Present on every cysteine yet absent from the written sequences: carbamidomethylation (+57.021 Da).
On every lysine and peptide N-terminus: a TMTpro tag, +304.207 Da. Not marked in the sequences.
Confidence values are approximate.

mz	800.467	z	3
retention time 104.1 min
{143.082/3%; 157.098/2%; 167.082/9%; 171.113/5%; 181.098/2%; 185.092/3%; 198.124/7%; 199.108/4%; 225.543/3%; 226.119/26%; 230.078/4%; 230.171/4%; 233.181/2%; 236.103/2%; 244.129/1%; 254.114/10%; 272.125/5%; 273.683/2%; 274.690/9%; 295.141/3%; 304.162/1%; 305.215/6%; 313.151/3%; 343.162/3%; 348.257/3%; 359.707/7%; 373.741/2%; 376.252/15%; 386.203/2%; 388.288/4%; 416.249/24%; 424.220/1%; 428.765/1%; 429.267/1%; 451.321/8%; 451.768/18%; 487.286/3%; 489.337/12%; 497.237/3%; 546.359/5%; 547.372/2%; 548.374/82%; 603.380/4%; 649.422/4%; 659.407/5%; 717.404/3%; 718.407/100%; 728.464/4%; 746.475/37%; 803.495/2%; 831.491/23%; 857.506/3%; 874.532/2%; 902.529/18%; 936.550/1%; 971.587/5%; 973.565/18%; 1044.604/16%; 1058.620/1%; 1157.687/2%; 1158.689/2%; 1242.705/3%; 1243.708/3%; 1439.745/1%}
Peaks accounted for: 451.321 (y1 +K); 548.374 (y2 +P); 274.690 (y2 2+); 649.422 (y3 +T); 746.475 (y4 +P); 373.741 (y4 2+); 874.532 (y5 +Q); 971.587 (y6 +P); 1058.620 (y7 +S); 1242.705 (y9 +PS); 376.252 (b1 +A); 489.337 (b2 +L); 546.359 (b3 +G); 603.380 (b4 +G); 718.407 (b5 +D); 831.491 (b6 +L); 902.529 (b7 +A); 973.565 (b8 +A); 1044.604 (b9 +A); 1157.687 (b10 +I); 728.464 (y4-H2O); 857.506 (y5-NH3); 428.765 (y5-H2O 2+); 348.257 (a1); 803.495 (a6); 143.082 (AA internal); 157.098 (PS-CO internal); 167.082 (PS-H2O internal); 171.113 (LG internal); 181.098 (PT-H2O internal); 185.092 (PS internal); 198.124 (PQ-CO internal); 199.108 (PT internal); 226.119 (PQ internal); 230.078 (GGD internal); 254.114 (PSS-H2O internal); 272.125 (PSS internal); 295.141 (SPQ-H2O internal); 313.151 (SPQ internal); 343.162 (LGGD internal); 424.220 (PQPT internal); 497.237 (PSSPQ internal); 305.215 (whole tag); 429.267 (y5-H2O 2+ 13C); 1158.689 (b10 13C); 1243.708 (y9 13C)
Possible peptides:
1. ALGGDLAAAIPSSPQPTPK - high, 99%
Modified residues: only the fixed ones
Theoretical neutral mass: 2398.3717 Da
Matched intensity: 85%
Backbone bonds with an ion: 17 of 18
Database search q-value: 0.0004
Protein's organism: Rattus norvegicus
Precursor neutral mass: 2398.379 Da

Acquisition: Source organism: Rattus norvegicus. Conditions of this sample: material: whole brain. Protease: trypsin. The spectra come from Orbitrap Fusion, and fragmentation was by HCD.